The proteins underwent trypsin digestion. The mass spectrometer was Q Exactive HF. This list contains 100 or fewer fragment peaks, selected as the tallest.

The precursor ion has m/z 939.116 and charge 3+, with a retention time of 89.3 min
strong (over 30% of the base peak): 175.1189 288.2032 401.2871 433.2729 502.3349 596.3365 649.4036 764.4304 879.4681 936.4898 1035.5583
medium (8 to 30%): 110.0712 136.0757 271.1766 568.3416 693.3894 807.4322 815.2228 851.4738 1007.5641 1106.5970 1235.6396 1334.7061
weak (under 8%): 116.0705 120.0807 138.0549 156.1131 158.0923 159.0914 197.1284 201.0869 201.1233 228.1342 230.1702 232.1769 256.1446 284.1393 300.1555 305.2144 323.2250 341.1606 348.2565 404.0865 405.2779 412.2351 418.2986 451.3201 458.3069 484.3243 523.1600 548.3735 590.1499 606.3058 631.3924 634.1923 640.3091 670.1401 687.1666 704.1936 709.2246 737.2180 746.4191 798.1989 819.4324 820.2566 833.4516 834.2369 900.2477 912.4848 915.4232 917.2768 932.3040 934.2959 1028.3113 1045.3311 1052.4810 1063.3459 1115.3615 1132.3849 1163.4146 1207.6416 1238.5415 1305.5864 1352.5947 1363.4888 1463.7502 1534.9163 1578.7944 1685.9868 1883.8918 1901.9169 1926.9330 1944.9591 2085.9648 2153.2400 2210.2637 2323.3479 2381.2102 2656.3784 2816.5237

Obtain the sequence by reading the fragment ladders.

In neutral form, the 3+ precursor at m/z 939.116 has a mass of 2814.326 Da.

y ions: C-terminus first, starting mass water plus a proton (19.018):
y1 175.1189: +156.1011 = R
y2 288.2032: +113.0843 = L/I
y3 401.2871: +113.0839 = L/I
y4 502.3349: +101.0478 = T
y5 649.4036: +147.0687 = F
y6 764.4304: +115.0268 = D
y7 915.4232: +150.9928 = C(+47.98)
y8 1052.4810: +137.0578 = H
y ion 1238.5415: +186.0605 = a gap, perhaps W, or A + D, or E + G
y ion 1352.5947: +114.0532 = N
From the end of the y ladder to the whole peptide (MH+): 1462.74 = a gap, left open

Starting from a proton (1.007), the b series reads from the N-terminus:
b1 433.2729: +432.2656 = Q with the terminal +304.21
b2 596.3365: +163.0636 = Y
b3 693.3894: +97.0529 = P
b4 879.4681: +186.0787 = W
b5 936.4898: +57.0217 = G
b6 1035.5583: +99.0685 = V
b7 1106.5970: +71.0387 = A
b8 1235.6396: +129.0426 = E
b9 1334.7061: +99.0665 = V
b10 1463.7502: +129.0441 = E

Reading, N- to C-terminus: [+304.2071]-QYPWGVAEVEN<186.0605>HC[+47.9847]DFTLLR (unresolved stretches are given as masses). Each L may be isoleucine.

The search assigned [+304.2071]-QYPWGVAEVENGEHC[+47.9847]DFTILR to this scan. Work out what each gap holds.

- GE: calculated 186.064, observed 186.0605
Peptide mass: 2814.324 Da (calculated).

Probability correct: 90%
Peaks accounted for: 596.3365 b2; 936.4898 b5; 288.2032 y2; 502.3349 y4; 401.2871 y3; 433.2729 b1; 175.1189 y1; 649.4036 y5; 764.4304 y6; 1035.5583 b6; 879.4681 b4; 1235.6396 b8; 1106.5970 b7; 110.0712 imm. H; 851.4738 a4; 568.3416 a2; 1334.7061 b9; 1007.5641 a6; 693.3894 b3; 136.0757 imm. Y; 271.1766 y2-NH3; 1463.7502 b10; 341.1606 PWG internal; 915.4232 y7; 305.2144 cleaved tag; 746.4191 y6-H2O; 405.2779 a1; 201.0869 AE internal; 631.3924 y5-H2O; 1052.4810 y8; 284.1393 PW internal; 640.3091 PWGVAE internal; 158.0923 y1-NH3; 484.3243 y4-H2O; 120.0807 imm. F; 1207.6416 a8; 256.1446 PW-CO internal; 404.0865 HC[+47.9847]D internal; 1883.8918 b14-NH3; 159.0914 imm. W; 1238.5415 y10; 228.1342 GVA internal; 300.1555 VAE internal; 1352.5947 y11